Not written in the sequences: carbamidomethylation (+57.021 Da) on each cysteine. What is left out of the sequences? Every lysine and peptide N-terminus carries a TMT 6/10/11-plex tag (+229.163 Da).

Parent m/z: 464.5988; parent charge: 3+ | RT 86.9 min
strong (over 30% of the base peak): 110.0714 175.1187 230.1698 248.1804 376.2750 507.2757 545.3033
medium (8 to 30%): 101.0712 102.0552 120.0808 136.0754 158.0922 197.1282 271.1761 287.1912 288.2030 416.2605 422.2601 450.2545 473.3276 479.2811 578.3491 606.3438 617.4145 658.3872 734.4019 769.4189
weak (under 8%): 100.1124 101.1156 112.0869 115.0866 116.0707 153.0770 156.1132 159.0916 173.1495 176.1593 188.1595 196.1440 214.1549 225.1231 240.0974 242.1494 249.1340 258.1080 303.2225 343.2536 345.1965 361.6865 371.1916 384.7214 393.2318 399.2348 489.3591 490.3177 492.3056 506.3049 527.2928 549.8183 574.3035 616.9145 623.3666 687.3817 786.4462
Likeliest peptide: GYGVQIEQIR (high)
Modifications: only the fixed ones | Matched intensity: 63% | Backbone bonds with an ion: 9 of 9 | Protein match: Disintegrin and metalloproteinase domain-containing protein 17 (Adam17, Q9Z0F8) | Taxon: Mus musculus | Precursor neutral mass: 1390.775 Da | Order not shown by the fragments: none
Ion assignments: b3 (507.2757), cleaved tag (230.1698), y1 (175.1187), y4 (545.3033), imm(Q) (101.0712), b4 (606.3438), y5 (658.3872), a4 (578.3491), b2 (450.2545), y3 (416.2605), imm(Y) (136.0754), b5 (734.4019), b1 (287.1912), a2 (422.2601), y1-17 (158.0922), imm(E) (102.0552), a3 (479.2811), y6-17 (769.4189), y2-17 (271.1761), y2 (288.2030), internal EQ-18 (240.0974), y6 (786.4462), y6-18(2+) (384.7214), internal QI-28 (214.1549), internal EQ (258.1080), y4-18 (527.2928), internal QIE (371.1916), y3-17 (399.2348), internal QI (242.1494), imm(R-17) (112.0869)

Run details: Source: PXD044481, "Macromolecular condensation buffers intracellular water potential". Derived from Mus musculus. Primary mouse lung fibroblasts were adapted for two weeks to different temperatures and medium osmolarities to study proteome and phosphoproteome adaptation to changes in water potential. Ten samples (five conditions in duplicate) were TMT-labelled, pooled and fractionated. Experimental condition: material: primary lung fibroblasts; tmt channels: control, hypoosmotic, hyperosmotic, low temperature, high temperature (duplicates) mixed in one run. Enzyme used for proteolysis: trypsin. The spectra come from Q Exactive, and fragmentation was by HCD.